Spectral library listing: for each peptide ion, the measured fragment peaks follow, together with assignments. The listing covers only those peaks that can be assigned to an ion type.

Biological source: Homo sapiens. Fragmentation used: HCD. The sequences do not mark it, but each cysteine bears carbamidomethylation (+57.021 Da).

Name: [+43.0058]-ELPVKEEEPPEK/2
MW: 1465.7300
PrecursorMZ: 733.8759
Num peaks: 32
102.056 15 Imm-E
129.103 33 y1-H2O
130.087 9 y1-NH3
145.062 19 a1
147.114 14 y1
169.134 33 int(PV-CO)
173.057 70 b1
197.130 16 int(PV)
227.104 9 int(EP)
258.146 9 a2
276.157 5 y2
286.141 17 b2
324.157 8 int(EPP)
325.225 11 int(PVK)
373.210 24 y3
383.195 5 b3
452.253 10 y4-H2O
454.269 6 int(PVKE)
470.264 100 y4
516.233 7 int(KEEE)
581.296 6 y5-H2O
583.312 6 int(PVKEE)
591.310 7 y10^2+
599.307 6 y5
712.356 23 int(PVKEEE)
728.351 7 y6
839.385 5 y7-H2O
857.396 17 y7
985.490 20 y8
997.491 4 b8
1084.560 7 y9
1181.612 13 y10
Estimated probability: 99%